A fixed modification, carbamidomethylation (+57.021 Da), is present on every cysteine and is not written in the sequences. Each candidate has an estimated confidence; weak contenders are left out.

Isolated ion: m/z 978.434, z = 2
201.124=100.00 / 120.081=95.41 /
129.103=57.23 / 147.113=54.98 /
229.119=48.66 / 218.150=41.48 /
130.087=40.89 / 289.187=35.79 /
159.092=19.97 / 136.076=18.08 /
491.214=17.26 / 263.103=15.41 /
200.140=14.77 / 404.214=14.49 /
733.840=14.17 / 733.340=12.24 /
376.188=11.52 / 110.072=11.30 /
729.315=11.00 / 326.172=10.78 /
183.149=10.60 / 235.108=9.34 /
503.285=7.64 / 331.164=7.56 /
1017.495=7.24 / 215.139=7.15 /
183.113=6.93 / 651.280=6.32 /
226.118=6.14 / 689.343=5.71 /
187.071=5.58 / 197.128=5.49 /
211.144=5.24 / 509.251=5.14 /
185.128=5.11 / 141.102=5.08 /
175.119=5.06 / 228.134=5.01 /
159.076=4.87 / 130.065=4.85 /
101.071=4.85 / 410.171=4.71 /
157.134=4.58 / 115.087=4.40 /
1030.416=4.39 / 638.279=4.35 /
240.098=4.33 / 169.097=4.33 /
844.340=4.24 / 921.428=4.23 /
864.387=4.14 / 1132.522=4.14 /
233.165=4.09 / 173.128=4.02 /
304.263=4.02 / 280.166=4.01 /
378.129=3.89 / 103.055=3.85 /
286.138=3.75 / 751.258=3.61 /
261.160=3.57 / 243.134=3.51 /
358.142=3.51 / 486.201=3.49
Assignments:
y1 +K 147.113
y2 +A 218.150
y3 +A 289.187
y4 +D 404.214
y5 +V 503.285
y7 +GE 689.343
y10 +GRD 1017.495
y10++ 509.251
y11 +D 1132.522
y13++ +FW 733.340
y15++ +FD 864.387
b2 +DL 229.119
b3 +F 376.188
b4 +D 491.214
b5 +F 638.279
y1-H2O 129.103
y1-NH3 130.087
y2-H2O 200.140
a2 201.124
internal-GE-CO 159.076
internal-GE 187.071
internal-LF-CO 233.165
internal-FD-CO 235.108
internal-LF 261.160
internal-FD 263.103
internal-GEV 286.138
internal-FDF 410.171
immonium F 120.081
immonium W 159.092
y13++ isotope 733.840
Sequence: DLFDFWDGRDGEVDAAK (prob. 0.90)
Modifications: none
Formula: C87H122N22O30
Calculated mass: 1954.8697 Da
Matched intensity: 77%
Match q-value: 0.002
Observed mass: 1954.853 Da

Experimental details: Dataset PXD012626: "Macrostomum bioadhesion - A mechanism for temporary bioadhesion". This sample is of Macrostomum lignano origin. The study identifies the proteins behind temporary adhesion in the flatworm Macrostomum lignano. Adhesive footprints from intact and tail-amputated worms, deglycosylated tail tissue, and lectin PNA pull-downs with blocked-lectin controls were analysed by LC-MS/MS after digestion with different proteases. Experimental condition: strain: DV1. Protease used: trypsin. MS2 spectra: HCD, acquired on Q Exactive.